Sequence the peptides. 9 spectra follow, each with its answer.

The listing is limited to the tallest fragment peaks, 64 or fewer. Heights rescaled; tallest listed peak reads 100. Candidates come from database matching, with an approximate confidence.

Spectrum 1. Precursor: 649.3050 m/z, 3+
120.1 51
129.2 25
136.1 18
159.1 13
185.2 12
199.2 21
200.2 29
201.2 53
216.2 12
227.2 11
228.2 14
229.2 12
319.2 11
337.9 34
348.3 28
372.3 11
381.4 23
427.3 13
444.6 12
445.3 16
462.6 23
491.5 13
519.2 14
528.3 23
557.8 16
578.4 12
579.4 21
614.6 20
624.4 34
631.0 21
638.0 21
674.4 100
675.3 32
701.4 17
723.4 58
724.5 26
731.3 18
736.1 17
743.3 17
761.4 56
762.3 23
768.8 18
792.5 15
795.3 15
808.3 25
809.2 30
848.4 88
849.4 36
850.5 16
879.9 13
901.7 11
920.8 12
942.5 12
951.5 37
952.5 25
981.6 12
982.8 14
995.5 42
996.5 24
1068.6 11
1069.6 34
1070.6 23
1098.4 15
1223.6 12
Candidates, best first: {"SKGFGFVC[+125.0477]FSSPEEATK": "90%"}
Ion assignments: 319.2 [y3], 674.4 [y6], 337.9 [y6²⁺], 761.4 [y7], 381.4 [y7²⁺], 848.4 [y8], 995.5 [y9], 1223.6 [y10], 216.2 [b2], 624.4 [b6], 723.4 [b7], 951.5 [b8], 1098.4 [b9], 120.1 [imm. F], 675.3 [y6 M+1], 724.5 [b7 M+1], 762.3 [y7 M+1], 849.4 [y8 M+1], 952.5 [b8 M+1], 996.5 [y9 M+1]

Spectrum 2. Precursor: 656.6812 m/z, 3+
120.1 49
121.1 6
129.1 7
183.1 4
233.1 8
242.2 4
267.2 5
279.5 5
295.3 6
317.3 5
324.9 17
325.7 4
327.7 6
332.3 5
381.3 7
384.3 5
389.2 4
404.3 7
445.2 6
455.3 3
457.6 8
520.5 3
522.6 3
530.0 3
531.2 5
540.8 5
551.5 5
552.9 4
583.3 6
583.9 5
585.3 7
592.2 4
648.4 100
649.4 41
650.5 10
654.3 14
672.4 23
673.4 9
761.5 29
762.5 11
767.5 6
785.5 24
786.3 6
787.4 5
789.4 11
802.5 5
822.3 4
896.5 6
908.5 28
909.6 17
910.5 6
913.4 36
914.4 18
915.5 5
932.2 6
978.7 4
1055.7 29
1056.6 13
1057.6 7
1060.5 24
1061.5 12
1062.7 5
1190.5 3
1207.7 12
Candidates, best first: {"KC[+125.0477]DISLQFFLPFSLGK": "90%"}
Ion assignments: 317.3 [y3], 404.3 [y4], 551.5 [y5], 648.4 [y6], 324.9 [y6²⁺], 761.5 [y7], 381.3 [y7²⁺], 908.5 [y8], 1055.7 [y9], 585.3 [b4], 672.4 [b5], 785.5 [b6], 913.4 [b7], 457.6 [b7²⁺], 1060.5 [b8], 1207.7 [b9], 129.1 [y1-H2O], 654.3 [b5-H2O], 767.5 [b6-H2O], 896.5 [b7-NH3], 120.1 [imm. F], 649.4 [y6 M+1], 673.4 [b5 M+1], 762.5 [y7 M+1], 786.3 [b6 M+1], 909.6 [y8 M+1], 914.4 [b7 M+1], 1056.6 [y9 M+1], 1061.5 [b8 M+1]

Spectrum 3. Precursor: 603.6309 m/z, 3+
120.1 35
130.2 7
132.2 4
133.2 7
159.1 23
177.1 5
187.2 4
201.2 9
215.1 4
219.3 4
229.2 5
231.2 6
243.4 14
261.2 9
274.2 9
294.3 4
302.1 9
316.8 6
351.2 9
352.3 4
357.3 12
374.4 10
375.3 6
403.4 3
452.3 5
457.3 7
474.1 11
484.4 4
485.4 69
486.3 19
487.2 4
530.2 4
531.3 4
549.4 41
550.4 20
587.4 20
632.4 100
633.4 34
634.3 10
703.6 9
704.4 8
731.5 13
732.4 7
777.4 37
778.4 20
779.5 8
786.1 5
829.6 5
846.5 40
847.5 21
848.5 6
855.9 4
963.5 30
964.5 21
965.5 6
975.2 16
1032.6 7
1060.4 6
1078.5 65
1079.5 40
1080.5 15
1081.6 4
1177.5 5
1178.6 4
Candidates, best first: {"RSIQFVDWC[+125.0477]PTGFK": "90%"}
Ion assignments: 294.3 [y2], 351.2 [y3], 452.3 [y4], 549.4 [y5], 777.4 [y6], 963.5 [y7], 1078.5 [y8], 1177.5 [y9], 357.3 [b3], 485.4 [b4], 243.4 [b4²⁺], 632.4 [b5], 316.8 [b5²⁺], 731.5 [b6], 846.5 [b7], 1032.6 [b8], 130.2 [y1-NH3], 457.3 [a4], 120.1 [imm. F], 159.1 [imm. W], 486.3 [b4 M+1], 550.4 [y5 M+1], 633.4 [b5 M+1], 732.4 [b6 M+1], 778.4 [y6 M+1], 847.5 [b7 M+1], 964.5 [y7 M+1], 1079.5 [y8 M+1], 1178.6 [y9 M+1]

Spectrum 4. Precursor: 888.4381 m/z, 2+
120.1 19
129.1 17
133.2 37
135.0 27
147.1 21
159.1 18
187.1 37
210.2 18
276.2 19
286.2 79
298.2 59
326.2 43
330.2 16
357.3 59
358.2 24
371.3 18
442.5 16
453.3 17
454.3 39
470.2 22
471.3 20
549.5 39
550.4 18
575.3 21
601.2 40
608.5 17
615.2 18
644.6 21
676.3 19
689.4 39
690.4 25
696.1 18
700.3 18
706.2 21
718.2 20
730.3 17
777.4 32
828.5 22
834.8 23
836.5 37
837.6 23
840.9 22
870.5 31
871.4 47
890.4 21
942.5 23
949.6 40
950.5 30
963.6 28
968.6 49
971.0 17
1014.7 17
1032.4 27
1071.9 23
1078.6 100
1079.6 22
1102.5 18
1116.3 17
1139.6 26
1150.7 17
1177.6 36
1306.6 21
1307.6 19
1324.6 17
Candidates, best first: {"DAVALC[+125.0477]ELFNWLEK": "90%"}
Ion assignments: 147.1 [y1], 276.2 [y2], 575.3 [y4], 689.4 [y5], 836.5 [y6], 949.6 [y7], 1078.6 [y8], 1306.6 [y9], 187.1 [b2], 286.2 [b3], 357.3 [b4], 470.2 [b5], 129.1 [y1-H2O], 371.3 [y3-H2O], 453.3 [b5-NH3], 120.1 [imm. F], 837.6 [y6 M+1], 950.5 [y7 M+1], 1079.6 [y8 M+1], 1307.6 [y9 M+1]

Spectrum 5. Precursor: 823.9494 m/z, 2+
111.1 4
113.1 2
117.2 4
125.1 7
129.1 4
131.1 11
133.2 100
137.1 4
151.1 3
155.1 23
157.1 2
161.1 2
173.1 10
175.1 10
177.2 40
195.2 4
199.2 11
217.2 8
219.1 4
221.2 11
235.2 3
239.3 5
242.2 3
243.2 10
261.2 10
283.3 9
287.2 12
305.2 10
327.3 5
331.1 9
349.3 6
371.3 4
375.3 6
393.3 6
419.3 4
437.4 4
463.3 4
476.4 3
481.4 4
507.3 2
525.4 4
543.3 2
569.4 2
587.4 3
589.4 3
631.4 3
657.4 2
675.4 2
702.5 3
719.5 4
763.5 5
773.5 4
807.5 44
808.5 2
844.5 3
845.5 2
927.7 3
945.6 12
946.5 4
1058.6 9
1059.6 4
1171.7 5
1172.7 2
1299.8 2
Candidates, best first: {"YAIQLITAASLVC[+125.0477]R": "90%"}
Ion assignments: 175.1 [y1], 773.5 [y6], 844.5 [y7], 1058.6 [y9], 1171.7 [y10], 1299.8 [y11], 235.2 [b2], 476.4 [b4], 589.4 [b5], 157.1 [y1-H2O], 217.2 [b2-H2O], 945.6 [b9 or y8], 845.5 [y7 M+1], 1059.6 [y9 M+1], 1172.7 [y10 M+1]

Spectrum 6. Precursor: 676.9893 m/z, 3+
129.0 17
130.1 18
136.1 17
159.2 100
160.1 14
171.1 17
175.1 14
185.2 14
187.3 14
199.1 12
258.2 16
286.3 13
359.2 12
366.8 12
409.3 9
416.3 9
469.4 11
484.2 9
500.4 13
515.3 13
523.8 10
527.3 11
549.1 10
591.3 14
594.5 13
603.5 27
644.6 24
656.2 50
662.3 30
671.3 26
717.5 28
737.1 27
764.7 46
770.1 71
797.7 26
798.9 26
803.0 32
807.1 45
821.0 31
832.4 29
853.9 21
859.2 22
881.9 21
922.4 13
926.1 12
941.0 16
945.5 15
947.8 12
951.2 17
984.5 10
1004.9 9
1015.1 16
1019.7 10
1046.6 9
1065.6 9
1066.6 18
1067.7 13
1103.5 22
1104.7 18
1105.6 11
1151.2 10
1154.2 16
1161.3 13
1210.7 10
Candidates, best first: {"KGTDIM[+15.9949]YTGTLDC[+125.0477]WRK": "90%"}
Ion assignments: 717.5 [y4], 359.2 [y4²⁺], 832.4 [y5], 945.5 [y6], 1046.6 [y7], 523.8 [y7²⁺], 1103.5 [y8], 922.4 [y14²⁺], 951.2 [y15²⁺], 515.3 [b5], 258.2 [b5²⁺], 662.3 [b6], 129.0 [y1-H2O], 130.1 [y1-NH3], 286.3 [y2-NH3], 671.3 [precursor-H2O³⁺], 136.1 [imm. Y], 159.2 [imm. W], 1104.7 [y8 M+1]

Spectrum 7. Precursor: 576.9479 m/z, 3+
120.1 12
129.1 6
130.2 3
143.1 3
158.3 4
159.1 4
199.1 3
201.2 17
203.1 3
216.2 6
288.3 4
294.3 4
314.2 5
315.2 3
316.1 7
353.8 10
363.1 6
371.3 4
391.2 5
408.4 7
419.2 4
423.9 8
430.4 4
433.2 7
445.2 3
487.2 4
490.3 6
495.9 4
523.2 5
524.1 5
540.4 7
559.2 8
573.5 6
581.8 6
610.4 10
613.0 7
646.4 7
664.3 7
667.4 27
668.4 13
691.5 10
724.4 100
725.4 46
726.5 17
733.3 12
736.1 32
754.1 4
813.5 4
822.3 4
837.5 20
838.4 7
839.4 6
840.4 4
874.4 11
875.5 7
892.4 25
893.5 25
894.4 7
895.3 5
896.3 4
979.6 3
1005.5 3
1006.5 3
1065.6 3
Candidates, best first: {"SKLTFSC[+125.0477]LGGSDNFK": "90%"}
Ion assignments: 294.3 [y2], 408.4 [y3], 610.4 [y5], 667.4 [y6], 724.4 [y7], 837.5 [y8], 1065.6 [y9], 216.2 [b2], 430.4 [b4], 664.3 [b6], 892.4 [b7], 1005.5 [b8], 129.1 [y1-H2O], 391.2 [y3-NH3], 353.8 [y7-H2O²⁺], 646.4 [b6-H2O], 874.4 [b7-H2O], 120.1 [imm. F], 668.4 [y6 M+1], 725.4 [y7 M+1], 838.4 [y8 M+1]

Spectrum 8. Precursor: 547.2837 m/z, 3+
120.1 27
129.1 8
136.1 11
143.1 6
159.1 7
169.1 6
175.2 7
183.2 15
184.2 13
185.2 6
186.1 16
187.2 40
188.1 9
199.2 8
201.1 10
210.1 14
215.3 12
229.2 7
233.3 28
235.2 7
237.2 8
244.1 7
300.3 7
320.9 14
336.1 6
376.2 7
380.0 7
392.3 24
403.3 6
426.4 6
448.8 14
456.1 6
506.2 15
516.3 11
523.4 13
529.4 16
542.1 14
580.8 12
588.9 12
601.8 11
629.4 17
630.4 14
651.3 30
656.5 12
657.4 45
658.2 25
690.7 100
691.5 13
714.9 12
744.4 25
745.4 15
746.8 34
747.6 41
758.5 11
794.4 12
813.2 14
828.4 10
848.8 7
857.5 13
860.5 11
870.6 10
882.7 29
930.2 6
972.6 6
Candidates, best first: {"FLNRHDLDLIC[+125.0477]R": "90%"}
Ion assignments: 175.2 [y1], 403.3 [y2], 516.3 [y3], 629.4 [y4], 744.4 [y5], 857.5 [y6], 972.6 [y7], 690.7 [y10²⁺], 746.8 [y11²⁺], 392.3 [b6²⁺], 448.8 [b7²⁺], 506.2 [b8²⁺], 651.3 [b5-NH3], 233.3 [a2], 120.1 [imm. F], 745.4 [y5 M+1]

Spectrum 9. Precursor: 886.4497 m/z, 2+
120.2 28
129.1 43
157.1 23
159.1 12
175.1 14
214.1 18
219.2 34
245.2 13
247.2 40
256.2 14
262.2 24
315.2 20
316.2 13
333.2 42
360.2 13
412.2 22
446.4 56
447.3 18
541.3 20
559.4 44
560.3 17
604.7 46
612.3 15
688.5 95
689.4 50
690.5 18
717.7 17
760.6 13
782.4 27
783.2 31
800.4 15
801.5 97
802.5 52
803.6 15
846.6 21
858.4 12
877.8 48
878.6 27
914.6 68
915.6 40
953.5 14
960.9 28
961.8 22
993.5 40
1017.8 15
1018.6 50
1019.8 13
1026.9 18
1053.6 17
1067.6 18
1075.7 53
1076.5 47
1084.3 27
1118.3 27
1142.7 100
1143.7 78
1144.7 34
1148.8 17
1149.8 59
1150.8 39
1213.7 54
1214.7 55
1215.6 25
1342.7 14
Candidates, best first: {"GVGTDEAC[+125.0477]LIEILASR": "90%"}
Ion assignments: 175.1 [y1], 262.2 [y2], 333.2 [y3], 446.4 [y4], 559.4 [y5], 688.5 [y6], 801.5 [y7], 914.6 [y8], 1142.7 [y9], 1213.7 [y10], 1342.7 [y11], 157.1 [b2], 214.1 [b3], 315.2 [b4], 858.4 [b8], 245.2 [y2-NH3], 412.2 [b5-H2O], 541.3 [b6-H2O], 612.3 [b7-H2O], 953.5 [b9-H2O], 129.1 [a2], 877.8 [precursor-H2O²⁺], 447.3 [y4 M+1], 560.3 [y5 M+1], 689.4 [y6 M+1], 802.5 [y7 M+1], 915.6 [y8 M+1], 1143.7 [y9 M+1]

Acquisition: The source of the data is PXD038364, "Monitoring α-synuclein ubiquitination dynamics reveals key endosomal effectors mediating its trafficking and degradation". The sample was sourced from Homo sapiens. The study asks how newly ubiquitinated alpha-synuclein is trafficked and degraded, using a fluorescence complementation assay in living cells. Alpha-synuclein immunoprecipitates from HEK293 cells co-expressing alpha-synuclein with wild-type or conjugation-deficient (deltaGG) ubiquitin were analysed by label-free LC-MS/MS to find interacting proteins and ubiquitin chain types. Proteolysis was carried out with trypsin. Expect fragment mass errors of up to 0.5 m/z.